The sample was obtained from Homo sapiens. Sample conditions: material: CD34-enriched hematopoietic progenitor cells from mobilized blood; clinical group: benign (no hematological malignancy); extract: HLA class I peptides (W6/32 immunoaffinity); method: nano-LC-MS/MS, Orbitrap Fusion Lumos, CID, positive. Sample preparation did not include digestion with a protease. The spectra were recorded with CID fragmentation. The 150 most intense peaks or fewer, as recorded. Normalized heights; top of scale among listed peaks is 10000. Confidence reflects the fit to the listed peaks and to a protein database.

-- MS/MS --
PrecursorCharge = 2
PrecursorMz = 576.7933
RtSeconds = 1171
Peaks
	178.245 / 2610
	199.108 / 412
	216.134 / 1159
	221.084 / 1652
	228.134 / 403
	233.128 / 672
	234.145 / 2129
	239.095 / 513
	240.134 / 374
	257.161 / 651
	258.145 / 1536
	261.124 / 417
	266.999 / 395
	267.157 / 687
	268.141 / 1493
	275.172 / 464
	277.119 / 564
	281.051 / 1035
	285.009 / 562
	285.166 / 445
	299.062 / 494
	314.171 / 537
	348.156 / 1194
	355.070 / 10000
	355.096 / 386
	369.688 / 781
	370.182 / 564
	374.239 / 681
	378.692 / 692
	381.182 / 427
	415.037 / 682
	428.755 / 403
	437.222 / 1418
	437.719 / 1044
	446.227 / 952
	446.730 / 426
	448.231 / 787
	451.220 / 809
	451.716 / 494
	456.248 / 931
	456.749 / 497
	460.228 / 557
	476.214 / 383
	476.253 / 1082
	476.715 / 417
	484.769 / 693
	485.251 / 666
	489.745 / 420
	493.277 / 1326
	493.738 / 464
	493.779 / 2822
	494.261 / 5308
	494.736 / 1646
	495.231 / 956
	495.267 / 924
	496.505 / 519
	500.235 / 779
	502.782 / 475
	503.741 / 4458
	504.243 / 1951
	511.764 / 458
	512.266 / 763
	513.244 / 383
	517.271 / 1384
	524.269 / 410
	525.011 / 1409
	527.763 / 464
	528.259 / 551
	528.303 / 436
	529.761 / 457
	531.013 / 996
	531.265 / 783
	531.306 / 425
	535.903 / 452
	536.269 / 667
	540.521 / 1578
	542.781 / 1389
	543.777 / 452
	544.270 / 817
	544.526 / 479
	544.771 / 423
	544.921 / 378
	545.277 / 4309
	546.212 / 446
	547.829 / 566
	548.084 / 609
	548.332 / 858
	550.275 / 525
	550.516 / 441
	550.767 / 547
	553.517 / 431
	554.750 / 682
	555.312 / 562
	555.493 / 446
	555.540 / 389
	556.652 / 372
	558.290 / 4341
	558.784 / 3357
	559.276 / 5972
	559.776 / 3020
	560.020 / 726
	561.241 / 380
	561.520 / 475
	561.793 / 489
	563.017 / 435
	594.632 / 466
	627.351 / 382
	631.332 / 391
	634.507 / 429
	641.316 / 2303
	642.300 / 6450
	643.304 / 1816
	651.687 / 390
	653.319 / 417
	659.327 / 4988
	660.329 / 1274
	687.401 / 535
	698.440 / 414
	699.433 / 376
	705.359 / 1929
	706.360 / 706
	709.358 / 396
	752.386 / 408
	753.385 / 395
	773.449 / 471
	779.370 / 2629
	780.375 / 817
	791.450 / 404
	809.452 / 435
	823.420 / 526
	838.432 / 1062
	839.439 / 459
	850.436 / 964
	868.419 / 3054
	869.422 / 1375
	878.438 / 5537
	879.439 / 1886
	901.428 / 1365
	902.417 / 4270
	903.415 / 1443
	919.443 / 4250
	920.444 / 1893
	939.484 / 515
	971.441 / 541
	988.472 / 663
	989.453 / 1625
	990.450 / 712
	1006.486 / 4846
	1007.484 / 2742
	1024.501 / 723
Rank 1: QRYPNPYSK
Probability correct: 99%
PTMs: none
Theoretical neutral mass: 1151.5724 Da
Backbone bonds with an ion: 7 of 8
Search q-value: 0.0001
Neutral mass: 1151.572 Da
Residues whose order the peaks leave open: Q1-R2
Interpreted peaks:
234.145 → y2
494.261 → y4
705.359 → y6
868.419 → y7
285.166 → b2
448.231 → b3
545.277 → b4
659.327 → b5
378.692 → b6²⁺
919.443 → b7
460.228 → b7²⁺
1006.486 → b8
503.741 → b8²⁺
216.134 → y2-H2O
476.253 → y4-H2O
267.157 → b2-H2O
268.141 → b2-NH3
528.259 → b4-NH3
641.316 → b5-H2O
642.300 → b5-NH3
369.688 → b6-H2O²⁺
370.182 → b6-NH3²⁺
901.428 → b7-H2O
902.417 → b7-NH3
451.220 → b7-H2O²⁺
451.716 → b7-NH3²⁺
988.472 → b8-H2O
989.453 → b8-NH3
494.736 → b8-H2O²⁺
495.231 → b8-NH3²⁺
631.332 → a5
233.128 → int(YP-CO)
261.124 → int(YP)
348.156 → int(PYS)
531.265 → int(RYPN)
495.267 → y4+i
504.243 → b8²⁺+i
643.304 → b5-NH3+i
660.329 → b5+i
706.360 → y6+i
869.422 → y7+i
903.415 → b7-NH3+i
920.444 → b7+i
990.450 → b8-NH3+i
1007.484 → b8+i